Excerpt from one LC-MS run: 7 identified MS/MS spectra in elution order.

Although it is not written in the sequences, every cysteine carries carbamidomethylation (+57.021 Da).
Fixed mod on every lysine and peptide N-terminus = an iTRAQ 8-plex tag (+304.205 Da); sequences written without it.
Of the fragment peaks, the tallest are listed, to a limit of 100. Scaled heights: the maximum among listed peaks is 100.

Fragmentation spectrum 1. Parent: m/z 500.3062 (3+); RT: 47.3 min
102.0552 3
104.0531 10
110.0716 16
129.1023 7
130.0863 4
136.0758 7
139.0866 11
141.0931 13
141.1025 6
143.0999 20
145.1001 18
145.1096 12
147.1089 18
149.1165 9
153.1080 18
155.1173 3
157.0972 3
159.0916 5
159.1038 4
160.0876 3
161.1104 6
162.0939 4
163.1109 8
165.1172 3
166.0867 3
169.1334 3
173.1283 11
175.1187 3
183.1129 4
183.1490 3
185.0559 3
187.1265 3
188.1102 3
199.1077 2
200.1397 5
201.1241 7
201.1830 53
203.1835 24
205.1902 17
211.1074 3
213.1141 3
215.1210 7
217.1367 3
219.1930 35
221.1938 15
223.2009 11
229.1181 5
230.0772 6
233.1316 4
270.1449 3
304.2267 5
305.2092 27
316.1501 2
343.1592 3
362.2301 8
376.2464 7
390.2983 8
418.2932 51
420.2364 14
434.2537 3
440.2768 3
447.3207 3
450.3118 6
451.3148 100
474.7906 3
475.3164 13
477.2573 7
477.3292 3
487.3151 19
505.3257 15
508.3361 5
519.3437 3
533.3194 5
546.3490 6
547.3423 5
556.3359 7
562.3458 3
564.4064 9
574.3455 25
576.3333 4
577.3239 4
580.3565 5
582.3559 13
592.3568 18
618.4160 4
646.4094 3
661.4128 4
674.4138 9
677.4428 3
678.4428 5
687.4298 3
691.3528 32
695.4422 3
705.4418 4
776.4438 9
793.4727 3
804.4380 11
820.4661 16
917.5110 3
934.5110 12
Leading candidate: LSSLDNLK as its M+1 isotope
Certainty: very strong, 99%
Calculated monoisotopic mass: 1496.9024 Da
Cleavages seen: 7 of 7
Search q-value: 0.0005
Species: Homo sapiens
Assigned peaks: 451.31: y1; 564.41: y2; 678.44: y3; 793.47: y4; 418.29: b1; 505.33: b2; 592.36: b3; 705.44: b4; 820.47: b5; 934.51: b6; 661.41: y3-NH3; 776.44: y4-NH3; 487.32: b2-H2O; 574.35: b3-H2O; 687.43: b4-H2O; 390.30: a1; 477.33: a2; 677.44: a4; 316.15: internal SLD; 343.16: internal LDN; 305.21: intact tag

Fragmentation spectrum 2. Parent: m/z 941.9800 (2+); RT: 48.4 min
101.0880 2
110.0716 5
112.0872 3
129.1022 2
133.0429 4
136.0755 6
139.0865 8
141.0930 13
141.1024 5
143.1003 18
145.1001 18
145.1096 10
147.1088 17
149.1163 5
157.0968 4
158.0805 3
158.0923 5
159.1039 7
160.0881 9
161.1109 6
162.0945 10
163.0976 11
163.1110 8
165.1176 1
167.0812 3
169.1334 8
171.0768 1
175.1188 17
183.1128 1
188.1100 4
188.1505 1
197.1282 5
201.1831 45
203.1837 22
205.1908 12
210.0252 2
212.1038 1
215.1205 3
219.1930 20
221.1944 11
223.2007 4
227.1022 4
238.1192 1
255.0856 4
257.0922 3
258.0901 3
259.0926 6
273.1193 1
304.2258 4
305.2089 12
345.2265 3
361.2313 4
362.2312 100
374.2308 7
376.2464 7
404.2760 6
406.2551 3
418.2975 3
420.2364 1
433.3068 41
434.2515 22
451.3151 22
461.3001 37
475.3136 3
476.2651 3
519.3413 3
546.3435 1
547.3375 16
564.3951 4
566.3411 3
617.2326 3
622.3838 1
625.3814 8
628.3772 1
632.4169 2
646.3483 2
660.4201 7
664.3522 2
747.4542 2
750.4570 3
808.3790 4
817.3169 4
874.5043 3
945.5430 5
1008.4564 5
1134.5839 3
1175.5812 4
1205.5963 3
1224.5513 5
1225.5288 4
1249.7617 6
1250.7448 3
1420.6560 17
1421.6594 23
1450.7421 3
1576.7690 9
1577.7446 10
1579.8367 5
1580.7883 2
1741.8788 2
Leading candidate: GVPVSEAECTAMGLR as its M+2 isotope
Certainty: very strong, 99%
Calculated monoisotopic mass: 1879.9439 Da
Cleavages seen: 8 of 14
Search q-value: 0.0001
Assigned peaks: 175.12: y1; 345.23: y3; 476.27: y4; 808.38: y7; 1008.46: y9; 1224.55: y11; 1420.66: y13; 362.23: b1; 461.30: b2; 158.09: y1-NH3; 433.31: a2; 112.09: imm. R-NH3; 133.04: imm. C(cam); 1421.66: y13 13C

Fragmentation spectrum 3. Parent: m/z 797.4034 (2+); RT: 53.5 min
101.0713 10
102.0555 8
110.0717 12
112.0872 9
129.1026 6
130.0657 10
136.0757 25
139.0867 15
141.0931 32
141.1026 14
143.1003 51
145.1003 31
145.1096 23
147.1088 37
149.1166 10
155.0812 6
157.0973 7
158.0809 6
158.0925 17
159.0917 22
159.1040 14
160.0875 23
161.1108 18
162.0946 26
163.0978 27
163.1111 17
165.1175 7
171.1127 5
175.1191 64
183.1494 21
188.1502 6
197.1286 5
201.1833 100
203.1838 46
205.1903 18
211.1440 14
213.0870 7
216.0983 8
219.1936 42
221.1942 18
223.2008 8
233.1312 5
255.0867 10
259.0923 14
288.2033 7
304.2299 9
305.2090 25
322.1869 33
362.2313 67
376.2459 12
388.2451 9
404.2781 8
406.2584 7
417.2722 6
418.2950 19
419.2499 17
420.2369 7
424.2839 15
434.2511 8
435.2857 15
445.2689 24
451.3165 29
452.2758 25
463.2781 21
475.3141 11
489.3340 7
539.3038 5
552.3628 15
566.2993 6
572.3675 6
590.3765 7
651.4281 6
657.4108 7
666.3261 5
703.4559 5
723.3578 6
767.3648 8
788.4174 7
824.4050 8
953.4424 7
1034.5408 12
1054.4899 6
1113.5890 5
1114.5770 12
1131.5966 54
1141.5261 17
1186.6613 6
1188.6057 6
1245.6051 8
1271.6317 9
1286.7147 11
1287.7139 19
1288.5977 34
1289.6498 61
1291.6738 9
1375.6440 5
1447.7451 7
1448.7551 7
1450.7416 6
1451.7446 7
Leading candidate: FSTWTNTEFR as its M+1 isotope
Certainty: strong, 90%
Calculated monoisotopic mass: 1591.7938 Da
Cleavages seen: 7 of 9
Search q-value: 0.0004
Species: Homo sapiens
Assigned peaks: 175.12: y1; 322.19: y2; 666.33: y5; 767.36: y6; 953.44: y7; 1054.49: y8; 1141.53: y9; 452.28: b1; 539.30: b2; 1271.63: b8; 158.09: y1-NH3; 424.28: a1; 102.06: imm. E; 112.09: imm. R-NH3; 159.09: imm. W; 305.21: intact tag

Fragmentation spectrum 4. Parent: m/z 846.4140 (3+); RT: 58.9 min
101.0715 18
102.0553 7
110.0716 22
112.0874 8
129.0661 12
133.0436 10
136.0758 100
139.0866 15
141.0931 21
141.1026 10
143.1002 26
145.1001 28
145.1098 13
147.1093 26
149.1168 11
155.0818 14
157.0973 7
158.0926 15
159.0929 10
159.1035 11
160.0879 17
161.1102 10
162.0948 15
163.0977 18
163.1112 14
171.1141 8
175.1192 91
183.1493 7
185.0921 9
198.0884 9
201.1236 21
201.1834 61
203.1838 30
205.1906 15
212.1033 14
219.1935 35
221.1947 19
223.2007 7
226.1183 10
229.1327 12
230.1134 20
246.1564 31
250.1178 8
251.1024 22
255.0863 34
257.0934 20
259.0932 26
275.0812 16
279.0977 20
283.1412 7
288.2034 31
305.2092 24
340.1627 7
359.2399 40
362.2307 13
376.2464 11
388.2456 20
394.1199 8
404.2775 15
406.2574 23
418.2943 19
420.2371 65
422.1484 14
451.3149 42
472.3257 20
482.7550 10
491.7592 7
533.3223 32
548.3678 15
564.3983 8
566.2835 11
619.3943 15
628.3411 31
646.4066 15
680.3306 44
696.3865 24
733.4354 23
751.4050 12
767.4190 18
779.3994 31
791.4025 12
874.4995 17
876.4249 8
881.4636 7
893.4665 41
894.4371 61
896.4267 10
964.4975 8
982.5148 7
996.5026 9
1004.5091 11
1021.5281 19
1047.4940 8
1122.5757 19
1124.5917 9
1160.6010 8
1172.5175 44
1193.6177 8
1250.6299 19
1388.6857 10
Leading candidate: TCNVDYDIGATQCNFILAR as its M+2 isotope
Certainty: very strong, 99%
Calculated monoisotopic mass: 2534.2200 Da
Cleavages seen: 17 of 18
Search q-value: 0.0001
Species: Homo sapiens
Assigned peaks: 175.12: y1; 246.16: y2; 359.24: y3; 472.33: y4; 619.39: y5; 733.44: y6; 893.47: y7; 1021.53: y8; 1122.58: y9; 1193.62: y10; 1250.63: y11; 406.26: b1; 566.28: b2; 680.33: b3; 779.40: b4; 894.44: b5; 1172.52: b7; 158.09: y1-NH3; 229.13: y2-NH3; 1004.51: y8-NH3; 876.42: b5-H2O; 751.41: a4; 212.10: internal GAT-H2O; 230.11: internal GAT; 422.15: internal CNF; 101.07: imm. Q; 112.09: imm. R-NH3; 133.04: imm. C(cam); 136.08: imm. Y

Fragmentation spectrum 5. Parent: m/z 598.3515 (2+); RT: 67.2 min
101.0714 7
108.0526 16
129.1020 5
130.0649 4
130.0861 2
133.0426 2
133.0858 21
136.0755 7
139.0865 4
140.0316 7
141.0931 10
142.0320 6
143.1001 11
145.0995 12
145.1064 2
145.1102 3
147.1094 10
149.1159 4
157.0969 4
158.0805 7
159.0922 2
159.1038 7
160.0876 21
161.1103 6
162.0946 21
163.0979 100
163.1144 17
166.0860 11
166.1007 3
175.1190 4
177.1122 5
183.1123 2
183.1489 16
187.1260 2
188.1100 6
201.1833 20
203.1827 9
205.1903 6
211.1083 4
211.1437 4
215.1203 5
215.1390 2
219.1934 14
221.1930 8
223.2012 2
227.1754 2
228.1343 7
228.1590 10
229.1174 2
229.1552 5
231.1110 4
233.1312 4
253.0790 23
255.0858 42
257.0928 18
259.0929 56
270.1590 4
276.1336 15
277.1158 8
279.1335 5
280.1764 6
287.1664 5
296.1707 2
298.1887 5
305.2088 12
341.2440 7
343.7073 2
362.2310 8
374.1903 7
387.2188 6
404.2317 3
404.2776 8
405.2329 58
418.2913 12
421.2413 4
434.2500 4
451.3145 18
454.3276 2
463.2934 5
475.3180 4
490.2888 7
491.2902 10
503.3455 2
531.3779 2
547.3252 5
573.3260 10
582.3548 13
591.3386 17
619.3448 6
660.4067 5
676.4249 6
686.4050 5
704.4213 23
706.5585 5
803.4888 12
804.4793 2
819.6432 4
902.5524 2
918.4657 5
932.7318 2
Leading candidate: GQTLVVQF
Certainty: strong, 85%
Calculated monoisotopic mass: 1194.6915 Da
Cleavages seen: 7 of 7
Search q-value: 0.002
Species: Homo sapiens
Specificity: one end was not made by the enzyme
Assigned peaks: 166.09: y1; 362.23: b1; 490.29: b2; 591.34: b3; 704.42: b4; 803.49: b5; 902.55: b6; 276.13: y2-H2O; 277.12: y2-NH3; 573.33: b3-H2O; 686.41: b4-H2O; 676.42: a4; 101.07: imm. Q; 305.21: intact tag

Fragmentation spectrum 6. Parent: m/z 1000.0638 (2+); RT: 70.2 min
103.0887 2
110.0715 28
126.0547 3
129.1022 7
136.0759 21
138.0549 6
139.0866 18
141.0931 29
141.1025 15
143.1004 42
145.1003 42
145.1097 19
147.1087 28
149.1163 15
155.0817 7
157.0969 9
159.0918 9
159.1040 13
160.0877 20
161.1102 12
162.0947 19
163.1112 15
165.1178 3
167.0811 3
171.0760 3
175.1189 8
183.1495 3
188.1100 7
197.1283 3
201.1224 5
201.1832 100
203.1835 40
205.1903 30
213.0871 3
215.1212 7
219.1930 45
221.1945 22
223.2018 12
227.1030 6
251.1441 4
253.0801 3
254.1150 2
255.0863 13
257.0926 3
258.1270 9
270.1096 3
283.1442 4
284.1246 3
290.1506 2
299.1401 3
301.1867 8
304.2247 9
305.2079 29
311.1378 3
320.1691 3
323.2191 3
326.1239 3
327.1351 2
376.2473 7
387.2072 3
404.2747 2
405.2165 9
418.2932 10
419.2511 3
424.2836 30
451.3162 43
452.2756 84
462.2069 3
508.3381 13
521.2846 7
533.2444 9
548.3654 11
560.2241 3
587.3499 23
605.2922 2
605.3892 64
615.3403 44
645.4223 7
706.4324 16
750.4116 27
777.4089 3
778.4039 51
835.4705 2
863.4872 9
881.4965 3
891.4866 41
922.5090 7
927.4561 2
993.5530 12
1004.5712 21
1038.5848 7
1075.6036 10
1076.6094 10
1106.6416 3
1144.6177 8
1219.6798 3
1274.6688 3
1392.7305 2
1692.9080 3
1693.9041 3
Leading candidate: FYYLIASETPGK as its M+2 isotope
Certainty: very strong, 99%
Calculated monoisotopic mass: 1996.1131 Da
Cleavages seen: 11 of 11
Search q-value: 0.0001
Species: Homo sapiens
Assigned peaks: 451.32: y1; 508.34: y2; 605.39: y3; 706.43: y4; 835.47: y5; 922.51: y6; 993.55: y7; 1106.64: y8; 452.28: b1; 615.34: b2; 778.40: b3; 891.49: b4; 1004.57: b5; 1075.60: b6; 1392.73: b9; 1144.62: b7-H2O; 424.28: a1; 587.35: a2; 750.41: a3; 863.49: a4; 136.08: imm. Y; 1076.61: b6 13C

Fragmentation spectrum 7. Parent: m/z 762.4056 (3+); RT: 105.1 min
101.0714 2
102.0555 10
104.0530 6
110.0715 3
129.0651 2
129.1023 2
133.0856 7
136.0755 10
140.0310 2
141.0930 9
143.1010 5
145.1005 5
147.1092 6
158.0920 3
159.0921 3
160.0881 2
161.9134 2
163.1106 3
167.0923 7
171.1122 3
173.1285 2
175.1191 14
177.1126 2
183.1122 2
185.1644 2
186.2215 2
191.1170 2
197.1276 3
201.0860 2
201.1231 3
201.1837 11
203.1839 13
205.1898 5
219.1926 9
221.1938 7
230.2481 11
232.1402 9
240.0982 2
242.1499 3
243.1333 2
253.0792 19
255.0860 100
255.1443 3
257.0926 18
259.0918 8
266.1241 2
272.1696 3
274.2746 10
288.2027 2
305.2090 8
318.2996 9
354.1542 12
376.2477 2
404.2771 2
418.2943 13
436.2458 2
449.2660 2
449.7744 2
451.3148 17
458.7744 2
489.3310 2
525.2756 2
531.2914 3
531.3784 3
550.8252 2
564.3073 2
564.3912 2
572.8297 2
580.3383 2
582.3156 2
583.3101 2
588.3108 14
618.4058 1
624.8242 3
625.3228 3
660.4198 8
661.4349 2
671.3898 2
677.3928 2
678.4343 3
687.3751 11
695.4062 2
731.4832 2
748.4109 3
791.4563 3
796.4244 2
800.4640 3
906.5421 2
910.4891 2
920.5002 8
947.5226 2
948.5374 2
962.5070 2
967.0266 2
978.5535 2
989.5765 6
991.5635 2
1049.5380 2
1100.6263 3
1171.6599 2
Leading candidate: LLEM[Oxidation]EEQAAFLVGSATPR as its M+3 isotope
Certainty: very strong, 98%
Calculated monoisotopic mass: 2281.1931 Da
Cleavages seen: 10 of 17
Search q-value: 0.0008
Species: Homo sapiens
Assigned peaks: 175.12: y1; 272.17: y2; 531.29: y5; 588.31: y6; 687.38: y7; 800.46: y8; 947.52: y9; 418.29: b1; 531.38: b2; 660.42: b3; 158.09: y1-NH3; 255.14: y2-NH3; 101.07: imm. Q; 102.06: imm. E; 104.05: imm. M; 305.21: intact tag

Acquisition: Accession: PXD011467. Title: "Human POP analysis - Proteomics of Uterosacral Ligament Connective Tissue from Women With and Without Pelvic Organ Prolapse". Species sampled: Homo sapiens. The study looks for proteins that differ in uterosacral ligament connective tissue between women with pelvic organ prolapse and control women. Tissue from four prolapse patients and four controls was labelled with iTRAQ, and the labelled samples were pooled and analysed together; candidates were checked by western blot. Recorded for this sample: material: uterosacral ligament connective tissue. The digestion used trypsin. Data acquired on Q Exactive.